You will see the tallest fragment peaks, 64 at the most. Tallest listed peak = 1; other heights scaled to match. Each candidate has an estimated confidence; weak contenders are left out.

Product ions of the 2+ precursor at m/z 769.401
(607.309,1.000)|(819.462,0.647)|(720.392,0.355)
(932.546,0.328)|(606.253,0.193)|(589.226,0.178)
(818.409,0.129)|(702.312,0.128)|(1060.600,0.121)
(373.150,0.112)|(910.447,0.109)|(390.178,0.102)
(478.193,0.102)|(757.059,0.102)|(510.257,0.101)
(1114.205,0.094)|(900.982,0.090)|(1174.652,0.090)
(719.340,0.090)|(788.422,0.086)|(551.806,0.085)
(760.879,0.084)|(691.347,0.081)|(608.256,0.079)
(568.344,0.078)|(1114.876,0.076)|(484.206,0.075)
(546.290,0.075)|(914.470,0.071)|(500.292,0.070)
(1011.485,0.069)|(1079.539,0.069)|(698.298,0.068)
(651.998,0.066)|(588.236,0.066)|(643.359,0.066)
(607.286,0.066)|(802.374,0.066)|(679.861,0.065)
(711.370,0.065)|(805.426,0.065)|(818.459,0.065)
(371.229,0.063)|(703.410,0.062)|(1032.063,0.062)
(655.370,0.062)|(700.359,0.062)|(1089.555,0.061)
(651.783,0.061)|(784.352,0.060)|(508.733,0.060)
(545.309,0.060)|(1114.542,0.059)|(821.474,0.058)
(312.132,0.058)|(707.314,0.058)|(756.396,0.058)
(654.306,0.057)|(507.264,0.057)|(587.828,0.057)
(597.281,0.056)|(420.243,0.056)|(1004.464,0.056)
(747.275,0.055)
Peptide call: DTFNQIVIPSFEK (prob. 99%)
Modifications: none | Elemental formula: C71H108N16O22 | Theoretical neutral mass: 1536.7824 Da | Matched intensity: 55% | Cleavages seen: 7 of 12 | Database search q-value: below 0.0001 | Neutral mass: 1536.787 Da | Order not shown by the fragments: D1-F3, S10-K13
Assignments: 510.257 y4 | 607.309 y5 +P | 720.392 y6 +I | 819.462 y7 +V | 932.546 y8 +I | 1060.600 y9 +Q | 1174.652 y10 +N | 587.828 y10^2 | 478.193 b4 | 606.253 b5 +Q | 719.340 b6 +I | 818.409 b7 +V | 588.236 b5-H2O | 589.226 b5-NH3 | 702.312 b6-NH3 | 914.470 b8-NH3 | 760.879 parent-NH3^2 | 390.178 int(FNQ)

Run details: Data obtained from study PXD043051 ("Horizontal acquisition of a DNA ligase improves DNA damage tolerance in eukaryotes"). Sample from Adineta vaga. The sample: material: whole animal soluble protein extract. Enzymatic digestion was performed using trypsin. Tandem mass spectra were obtained on timsTOF Pro.